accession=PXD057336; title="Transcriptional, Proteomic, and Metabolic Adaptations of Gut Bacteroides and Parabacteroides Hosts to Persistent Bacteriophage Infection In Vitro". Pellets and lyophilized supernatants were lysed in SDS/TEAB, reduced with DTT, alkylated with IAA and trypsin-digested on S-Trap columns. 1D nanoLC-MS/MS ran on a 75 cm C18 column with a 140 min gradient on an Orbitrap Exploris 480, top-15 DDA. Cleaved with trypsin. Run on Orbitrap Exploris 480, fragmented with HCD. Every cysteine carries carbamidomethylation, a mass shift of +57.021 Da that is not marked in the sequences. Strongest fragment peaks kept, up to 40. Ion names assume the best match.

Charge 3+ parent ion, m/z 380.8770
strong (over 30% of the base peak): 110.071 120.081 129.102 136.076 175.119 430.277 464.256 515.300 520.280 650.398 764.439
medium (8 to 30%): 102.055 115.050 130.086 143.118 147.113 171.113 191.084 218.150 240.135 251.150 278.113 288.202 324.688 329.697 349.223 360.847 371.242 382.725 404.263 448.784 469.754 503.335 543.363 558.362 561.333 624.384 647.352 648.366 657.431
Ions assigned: 175.119 is y1; 404.263 is y3; 503.335 is y4; 650.398 is y5; 764.439 is y6; 382.725 is y6(2+); 464.256 is y7(2+); 115.050 is b2; 120.081 is imm(F); 136.076 is imm(Y)
Sequence: GGVYNFVTKR
Estimated confidence: very high, 99%
Modified residues: none; Elemental formula: C52H81N15O14; Mass error: +0.4 ppm; Bond coverage: 7 of 9; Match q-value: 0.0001; Precursor neutral mass: 1139.609 Da; Residues the ladder does not order: T8-K9